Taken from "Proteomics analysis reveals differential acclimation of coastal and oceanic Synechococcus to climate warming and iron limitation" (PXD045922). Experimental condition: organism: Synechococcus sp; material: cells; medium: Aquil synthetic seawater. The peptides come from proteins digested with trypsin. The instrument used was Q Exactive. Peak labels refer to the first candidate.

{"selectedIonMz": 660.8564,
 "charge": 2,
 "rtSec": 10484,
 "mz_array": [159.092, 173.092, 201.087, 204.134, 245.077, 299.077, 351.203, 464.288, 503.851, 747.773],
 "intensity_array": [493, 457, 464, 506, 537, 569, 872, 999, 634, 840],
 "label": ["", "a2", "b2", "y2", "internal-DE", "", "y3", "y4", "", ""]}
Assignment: EALDEISVIFGK, likely, 80%
Neutral mass: 1319.698 Da